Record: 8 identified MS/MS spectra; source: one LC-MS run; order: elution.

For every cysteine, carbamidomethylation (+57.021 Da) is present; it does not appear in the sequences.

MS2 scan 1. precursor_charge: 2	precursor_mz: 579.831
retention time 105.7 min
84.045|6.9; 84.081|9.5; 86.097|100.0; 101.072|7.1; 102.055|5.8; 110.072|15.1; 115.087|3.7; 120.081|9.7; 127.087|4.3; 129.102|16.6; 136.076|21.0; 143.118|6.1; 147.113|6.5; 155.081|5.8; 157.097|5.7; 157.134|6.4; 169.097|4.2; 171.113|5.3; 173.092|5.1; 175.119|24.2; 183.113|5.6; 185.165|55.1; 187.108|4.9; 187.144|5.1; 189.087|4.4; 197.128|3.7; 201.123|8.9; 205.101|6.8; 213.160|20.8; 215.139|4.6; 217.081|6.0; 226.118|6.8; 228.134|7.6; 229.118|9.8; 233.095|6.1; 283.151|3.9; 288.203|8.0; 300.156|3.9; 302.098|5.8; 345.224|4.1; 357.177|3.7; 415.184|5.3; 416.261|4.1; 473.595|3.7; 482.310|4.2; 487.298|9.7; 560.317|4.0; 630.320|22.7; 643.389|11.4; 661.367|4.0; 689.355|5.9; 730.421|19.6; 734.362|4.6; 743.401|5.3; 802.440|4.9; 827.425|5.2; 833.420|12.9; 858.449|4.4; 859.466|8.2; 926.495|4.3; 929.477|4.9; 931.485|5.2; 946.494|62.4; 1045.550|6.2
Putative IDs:
#1 IVSESGVAAGIR (99%)
Chemical formula: C49H87N15O17 | Share of listed intensity explained: 60% | Backbone bonds with an ion: 9 of 11
Matched peaks: 84.045 imm E-H2O; 86.097 imm L/I; 102.055 imm E; 129.102 GV-CO internal; 143.118 VA-CO internal; 157.097 GV internal; 169.097 VS-H2O internal; 171.113 VA internal; 175.119 y1; 185.165 a2; 187.108 VS internal; 189.087 SE-CO internal; 213.160 b2; 217.081 SE internal; 228.134 GVA internal; 288.203 y2; 345.224 y3; 416.261 y4; 487.298 y5; 643.389 y7; 730.421 y8; 859.466 y9; 929.477 y10-NH3; 946.494 y10

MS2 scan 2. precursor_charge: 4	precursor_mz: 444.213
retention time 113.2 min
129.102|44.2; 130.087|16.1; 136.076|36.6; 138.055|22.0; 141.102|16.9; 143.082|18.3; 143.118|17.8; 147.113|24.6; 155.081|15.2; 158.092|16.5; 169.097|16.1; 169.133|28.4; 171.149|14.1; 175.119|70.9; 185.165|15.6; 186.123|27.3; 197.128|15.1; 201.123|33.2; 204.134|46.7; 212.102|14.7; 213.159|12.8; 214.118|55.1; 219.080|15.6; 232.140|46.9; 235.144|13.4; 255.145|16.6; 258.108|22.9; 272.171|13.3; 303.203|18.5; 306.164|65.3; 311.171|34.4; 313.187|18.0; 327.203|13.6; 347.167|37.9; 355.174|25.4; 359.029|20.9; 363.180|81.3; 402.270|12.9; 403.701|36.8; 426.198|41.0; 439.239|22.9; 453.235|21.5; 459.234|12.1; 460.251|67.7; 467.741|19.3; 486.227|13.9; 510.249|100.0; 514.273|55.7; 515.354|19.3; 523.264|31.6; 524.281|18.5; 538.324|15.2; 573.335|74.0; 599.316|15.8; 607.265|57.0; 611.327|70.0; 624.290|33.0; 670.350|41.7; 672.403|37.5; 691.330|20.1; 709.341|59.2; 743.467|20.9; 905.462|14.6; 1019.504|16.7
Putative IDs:
#1 VYHHTAPVNMNFGMR (99%)
Chemical formula: C78H116N24O20S2 | Share of listed intensity explained: 32% | Backbone bonds with an ion: 8 of 14
Matched peaks: 136.076 imm Y; 158.092 y1-NH3; 175.119 y1; 235.144 a2; 311.171 PVN internal; 355.174 b6 2+; 363.180 y3; 403.701 b7 2+; 453.235 b8 2+; 510.249 y4; 607.265 y5-NH3; 624.290 y5; 691.330 b6-H2O; 709.341 b6; 905.462 b8; 1019.504 b9

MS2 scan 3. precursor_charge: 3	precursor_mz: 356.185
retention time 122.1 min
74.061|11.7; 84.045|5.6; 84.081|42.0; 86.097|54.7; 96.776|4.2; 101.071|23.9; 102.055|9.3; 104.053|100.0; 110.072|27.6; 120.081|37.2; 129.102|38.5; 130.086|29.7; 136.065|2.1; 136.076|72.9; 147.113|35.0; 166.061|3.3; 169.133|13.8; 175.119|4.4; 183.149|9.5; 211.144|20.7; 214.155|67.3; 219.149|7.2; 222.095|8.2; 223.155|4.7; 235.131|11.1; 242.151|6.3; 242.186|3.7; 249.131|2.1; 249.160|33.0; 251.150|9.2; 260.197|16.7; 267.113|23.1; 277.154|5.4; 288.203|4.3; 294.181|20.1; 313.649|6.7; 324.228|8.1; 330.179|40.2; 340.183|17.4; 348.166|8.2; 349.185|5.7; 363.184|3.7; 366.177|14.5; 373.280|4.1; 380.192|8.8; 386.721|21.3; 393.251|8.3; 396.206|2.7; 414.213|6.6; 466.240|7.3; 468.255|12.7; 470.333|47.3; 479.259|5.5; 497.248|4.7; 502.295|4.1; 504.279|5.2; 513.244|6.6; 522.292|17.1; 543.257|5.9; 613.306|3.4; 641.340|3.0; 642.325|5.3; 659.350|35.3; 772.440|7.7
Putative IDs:
#1 MYLHEVFK (99%)
Chemical formula: C51H75N11O12S | Share of listed intensity explained: 67% | Backbone bonds with an ion: 7 of 7
Matched peaks: 74.061 y1 2+; 84.045 imm E-H2O; 84.081 imm K-NH3; 86.097 imm L/I; 102.055 imm E; 104.053 imm M; 110.072 imm H; 120.081 imm F; 129.102 y1-H2O; 130.086 y1-NH3; 136.076 imm Y; 147.113 y1; 223.155 LH-CO internal; 251.150 LH internal; 267.113 a2; 277.154 y2-NH3; 294.181 y2; 330.179 y5 2+; 348.166 HEV-H2O internal; 366.177 HEV internal; 380.192 LHE internal; 386.721 y6 2+; 393.251 y3; 414.213 YLH internal; 468.255 y7 2+; 479.259 LHEV internal; 504.279 y4-H2O; 513.244 HEVF internal; 522.292 y4; 543.257 YLHE internal; 641.340 y5-H2O; 642.325 y5-NH3; 659.350 y5; 772.440 y6

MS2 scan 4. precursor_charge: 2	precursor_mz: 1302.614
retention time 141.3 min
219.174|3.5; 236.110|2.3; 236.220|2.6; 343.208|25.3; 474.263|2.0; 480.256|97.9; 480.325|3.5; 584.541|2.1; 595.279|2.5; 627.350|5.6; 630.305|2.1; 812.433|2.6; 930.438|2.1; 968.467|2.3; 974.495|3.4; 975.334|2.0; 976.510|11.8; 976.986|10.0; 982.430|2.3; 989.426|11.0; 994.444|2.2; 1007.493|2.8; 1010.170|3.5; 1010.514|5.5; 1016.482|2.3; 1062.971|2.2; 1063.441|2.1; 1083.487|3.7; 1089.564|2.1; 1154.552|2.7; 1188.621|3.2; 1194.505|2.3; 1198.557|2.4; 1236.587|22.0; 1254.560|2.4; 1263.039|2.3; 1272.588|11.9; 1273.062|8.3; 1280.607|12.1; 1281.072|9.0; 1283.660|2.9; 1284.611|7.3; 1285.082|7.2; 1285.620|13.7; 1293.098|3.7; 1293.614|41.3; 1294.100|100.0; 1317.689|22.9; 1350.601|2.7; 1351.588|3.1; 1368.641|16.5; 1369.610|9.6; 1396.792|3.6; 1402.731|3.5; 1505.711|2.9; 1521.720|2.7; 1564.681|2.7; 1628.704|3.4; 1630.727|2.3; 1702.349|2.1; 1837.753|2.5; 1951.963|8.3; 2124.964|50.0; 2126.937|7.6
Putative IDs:
#1 KAQLGEAFEFDRETYHSDGTFR (90%)
Chemical formula: C115H166N32O38 | Share of listed intensity explained: 60% | Backbone bonds with an ion: 7 of 21
Matched peaks: 480.256 y4; 595.279 y5; 627.350 b6; 974.495 b9; 982.430 y8; 989.426 y16 2+; 1062.971 b18 2+; 1083.487 y9; 1194.505 y10-H2O; 1236.587 b11; 1293.614 parent-H2O 2+; 1294.100 parent-NH3 2+; 1350.601 y11-H2O; 1351.588 y11-NH3; 1368.641 y11; 1521.720 b13; 1630.727 y13; 2124.964 b18

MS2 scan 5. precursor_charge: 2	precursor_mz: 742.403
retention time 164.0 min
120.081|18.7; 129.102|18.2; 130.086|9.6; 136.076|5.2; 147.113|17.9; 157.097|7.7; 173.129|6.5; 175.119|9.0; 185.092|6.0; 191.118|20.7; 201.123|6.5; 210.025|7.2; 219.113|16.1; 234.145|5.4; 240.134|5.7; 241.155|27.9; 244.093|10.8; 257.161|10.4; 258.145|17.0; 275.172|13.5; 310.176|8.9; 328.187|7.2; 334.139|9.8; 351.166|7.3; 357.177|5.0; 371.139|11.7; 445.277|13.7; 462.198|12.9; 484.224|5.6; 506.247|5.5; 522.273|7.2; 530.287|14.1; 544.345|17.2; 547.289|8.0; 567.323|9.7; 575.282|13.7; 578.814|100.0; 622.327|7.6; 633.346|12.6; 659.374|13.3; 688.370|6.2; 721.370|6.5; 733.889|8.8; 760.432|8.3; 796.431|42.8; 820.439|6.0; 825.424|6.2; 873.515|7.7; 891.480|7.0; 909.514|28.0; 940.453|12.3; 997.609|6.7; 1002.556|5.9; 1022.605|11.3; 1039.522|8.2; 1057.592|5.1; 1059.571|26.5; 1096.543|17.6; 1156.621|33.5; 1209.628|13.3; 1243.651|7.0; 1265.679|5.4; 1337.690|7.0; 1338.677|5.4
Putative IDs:
#1 AFDQLIHDVGIQK (99%)
Chemical formula: C67H106N18O20 | Share of listed intensity explained: 54% | Backbone bonds with an ion: 11 of 12
Matched peaks: 120.081 imm F; 129.102 y1-H2O; 130.086 y1-NH3; 147.113 y1; 157.097 VG internal; 191.118 a2; 219.113 b2; 244.093 DQ internal; 257.161 y2-H2O; 258.145 y2-NH3; 275.172 y2; 334.139 b3; 357.177 DQL internal; 445.277 y4; 462.198 b4; 544.345 y5; 547.289 a5; 567.323 y10-NH3 2+; 575.282 b5; 633.346 y11 2+; 659.374 y6; 688.370 b6; 733.889 parent-NH3 2+; 796.431 y7; 825.424 b7; 909.514 y8; 940.453 b8; 1022.605 y9; 1039.522 b9; 1096.543 b10; 1209.628 b11; 1265.679 y11; 1337.690 b12

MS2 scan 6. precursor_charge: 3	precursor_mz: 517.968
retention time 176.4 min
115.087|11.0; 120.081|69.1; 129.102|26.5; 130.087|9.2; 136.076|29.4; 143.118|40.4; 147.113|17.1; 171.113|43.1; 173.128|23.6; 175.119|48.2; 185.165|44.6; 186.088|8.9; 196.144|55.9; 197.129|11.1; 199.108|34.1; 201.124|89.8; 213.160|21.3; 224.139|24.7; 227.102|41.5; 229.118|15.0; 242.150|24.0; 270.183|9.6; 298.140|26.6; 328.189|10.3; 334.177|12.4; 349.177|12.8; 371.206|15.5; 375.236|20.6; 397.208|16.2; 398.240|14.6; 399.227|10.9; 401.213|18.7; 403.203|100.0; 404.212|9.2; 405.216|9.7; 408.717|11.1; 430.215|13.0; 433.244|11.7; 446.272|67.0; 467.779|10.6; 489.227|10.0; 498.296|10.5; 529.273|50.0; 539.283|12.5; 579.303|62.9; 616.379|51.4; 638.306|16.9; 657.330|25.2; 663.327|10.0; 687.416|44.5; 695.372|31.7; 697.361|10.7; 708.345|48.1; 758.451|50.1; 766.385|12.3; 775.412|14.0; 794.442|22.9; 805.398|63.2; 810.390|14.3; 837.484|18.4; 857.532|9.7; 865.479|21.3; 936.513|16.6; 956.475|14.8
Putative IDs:
#1 VIGQPEAVAAVAASIR (99%)
Chemical formula: C68H118N20O21 | Share of listed intensity explained: 32% | Backbone bonds with an ion: 10 of 15
Matched peaks: 175.119 y1; 185.165 a2; 213.160 b2; 242.150 AVA internal; 270.183 b3; 298.140 PEA internal; 375.236 y3; 397.208 PEAV internal; 398.240 b4; 446.272 y4; 539.283 PEAVAA internal; 616.379 y6; 687.416 y7; 695.372 b7; 758.451 y8; 794.442 b8; 837.484 a9; 865.479 b9; 936.513 b10

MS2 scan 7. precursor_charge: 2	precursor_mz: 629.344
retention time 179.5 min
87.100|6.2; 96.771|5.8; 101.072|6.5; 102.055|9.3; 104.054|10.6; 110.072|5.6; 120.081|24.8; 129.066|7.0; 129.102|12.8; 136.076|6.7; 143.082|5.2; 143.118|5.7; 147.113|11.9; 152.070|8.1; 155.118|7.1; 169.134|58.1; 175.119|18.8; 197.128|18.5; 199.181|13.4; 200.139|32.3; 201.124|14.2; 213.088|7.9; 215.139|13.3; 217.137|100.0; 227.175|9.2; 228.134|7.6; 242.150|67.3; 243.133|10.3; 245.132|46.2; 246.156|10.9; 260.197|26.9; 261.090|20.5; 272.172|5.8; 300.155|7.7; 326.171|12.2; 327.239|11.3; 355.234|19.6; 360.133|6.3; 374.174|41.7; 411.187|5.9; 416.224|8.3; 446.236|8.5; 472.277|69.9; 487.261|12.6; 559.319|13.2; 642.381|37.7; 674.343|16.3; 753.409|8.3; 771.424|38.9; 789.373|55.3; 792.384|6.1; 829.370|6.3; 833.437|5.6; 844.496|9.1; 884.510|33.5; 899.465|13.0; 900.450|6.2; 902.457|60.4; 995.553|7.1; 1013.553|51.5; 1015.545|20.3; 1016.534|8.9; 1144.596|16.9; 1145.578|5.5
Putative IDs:
#1 IMEIEGLPDLK (99%)
Chemical formula: C56H96N12O18S | Share of listed intensity explained: 49% | Backbone bonds with an ion: 8 of 10
Matched peaks: 102.055 imm E; 104.054 imm M; 129.102 y1-H2O; 147.113 y1; 213.088 PD internal; 215.139 EI-CO internal; 217.137 a2; 243.133 EI internal; 245.132 b2; 260.197 y2; 261.090 ME internal; 300.155 IEG internal; 326.171 LPD internal; 374.174 b3; 472.277 y4; 487.261 b4; 642.381 y6; 753.409 y7-H2O; 771.424 y7; 884.510 y8; 1013.553 y9; 1144.596 y10

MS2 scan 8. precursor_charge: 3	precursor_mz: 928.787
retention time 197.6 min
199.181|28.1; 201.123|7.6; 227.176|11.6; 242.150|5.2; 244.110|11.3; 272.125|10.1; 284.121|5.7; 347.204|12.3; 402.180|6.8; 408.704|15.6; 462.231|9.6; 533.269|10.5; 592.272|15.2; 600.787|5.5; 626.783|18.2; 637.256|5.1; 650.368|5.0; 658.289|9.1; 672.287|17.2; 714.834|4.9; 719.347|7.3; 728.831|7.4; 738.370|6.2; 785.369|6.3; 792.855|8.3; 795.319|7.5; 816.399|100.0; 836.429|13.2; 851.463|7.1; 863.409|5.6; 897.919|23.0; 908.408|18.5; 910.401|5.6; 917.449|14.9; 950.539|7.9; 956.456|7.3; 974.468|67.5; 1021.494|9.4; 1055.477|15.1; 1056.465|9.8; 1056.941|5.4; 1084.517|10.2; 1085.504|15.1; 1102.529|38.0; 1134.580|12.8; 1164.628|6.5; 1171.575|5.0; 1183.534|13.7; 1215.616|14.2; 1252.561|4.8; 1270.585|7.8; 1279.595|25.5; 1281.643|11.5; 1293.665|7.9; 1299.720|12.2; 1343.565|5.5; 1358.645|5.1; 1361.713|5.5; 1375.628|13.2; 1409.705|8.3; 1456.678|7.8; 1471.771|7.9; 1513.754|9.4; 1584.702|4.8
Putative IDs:
#1 LLPADSEHSALFQCLQGTPWADTAR (99%)
Chemical formula: C122H186N34O39S | Share of listed intensity explained: 56% | Backbone bonds with an ion: 14 of 24
Matched peaks: 199.181 a2; 227.176 b2; 242.150 LQ internal; 347.204 y3; 402.180 QCL internal; 408.704 y7 2+; 462.231 y4; 533.269 y5; 637.256 PADSEH internal; 719.347 y6; 785.369 b14 2+; 816.399 y7; 917.449 y8; 956.456 y9-H2O; 974.468 y9; 1021.494 b10; 1084.517 y10-H2O; 1085.504 y10-NH3; 1102.529 y10; 1134.580 b11; 1215.616 y11; 1270.585 y23-H2O 2+; 1279.595 y23 2+; 1281.643 b12; 1409.705 b13

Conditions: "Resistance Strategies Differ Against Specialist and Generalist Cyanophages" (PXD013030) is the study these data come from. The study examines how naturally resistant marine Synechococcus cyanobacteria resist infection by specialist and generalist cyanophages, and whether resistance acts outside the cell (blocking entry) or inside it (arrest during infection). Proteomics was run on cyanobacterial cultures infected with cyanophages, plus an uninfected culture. Experimental condition: organism: Synechococcus; treatment: cyanophage infection. Proteins were subjected to digestion with trypsin. Spectra from Q Exactive, fragmentation method HCD.